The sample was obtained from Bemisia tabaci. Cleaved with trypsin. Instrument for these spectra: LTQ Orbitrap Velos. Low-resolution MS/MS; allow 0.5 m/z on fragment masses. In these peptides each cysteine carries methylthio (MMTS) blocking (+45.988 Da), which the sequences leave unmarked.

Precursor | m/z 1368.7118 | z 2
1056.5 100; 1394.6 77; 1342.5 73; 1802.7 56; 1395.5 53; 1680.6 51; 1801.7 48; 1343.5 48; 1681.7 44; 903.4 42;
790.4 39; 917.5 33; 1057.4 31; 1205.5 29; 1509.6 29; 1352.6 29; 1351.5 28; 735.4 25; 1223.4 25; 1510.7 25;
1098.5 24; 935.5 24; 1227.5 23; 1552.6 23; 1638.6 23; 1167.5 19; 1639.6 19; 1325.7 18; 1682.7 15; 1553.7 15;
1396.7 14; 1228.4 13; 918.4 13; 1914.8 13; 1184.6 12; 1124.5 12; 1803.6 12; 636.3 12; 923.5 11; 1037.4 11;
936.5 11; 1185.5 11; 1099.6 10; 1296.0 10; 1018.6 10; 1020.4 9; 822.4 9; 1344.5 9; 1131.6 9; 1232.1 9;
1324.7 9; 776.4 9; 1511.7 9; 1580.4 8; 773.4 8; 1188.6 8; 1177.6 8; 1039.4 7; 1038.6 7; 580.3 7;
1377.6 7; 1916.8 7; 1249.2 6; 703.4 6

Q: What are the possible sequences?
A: THQAVVVSLYEDPIQPQQAASVVEK
Est. probability: 99%

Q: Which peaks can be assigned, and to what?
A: b6 636.3; y7 703.4; b7 735.4; b8 822.4; b9-H2O 917.5; b9 935.5; b9 iso1 936.5; y10-NH3 1039.4; y10 1056.5; y10 iso1 1057.4; b10 1098.5; b10 iso1 1099.6; y11-NH3 1167.5; y11 1184.6; y11 iso1 1185.5; b11 1227.5; b11 iso1 1228.4; b12 1342.5; b12 iso1 1343.5; y13-NH3 1377.6; y13 1394.6; y13 iso1 1395.5; y14 1509.6; y14 iso1 1510.7; b14 1552.6; b14 iso1 1553.7; y15 1638.6; y15 iso1 1639.6; b15 1680.6; b15 iso1 1681.7; y16 1801.7; y16 iso1 1802.7; y17 1914.8

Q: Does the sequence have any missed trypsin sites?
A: No.

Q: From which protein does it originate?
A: Profilin (BEMITA_LOCUS8939, A0A9P0AF19), residues 92 to 116.

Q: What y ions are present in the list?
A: y7, y10, y11, y13, y14, y15, y16 and y17.

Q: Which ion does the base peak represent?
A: What appears at m/z 1056.5 is y10, namely the last 10 residues (PQQAASVVEK), charge 1+.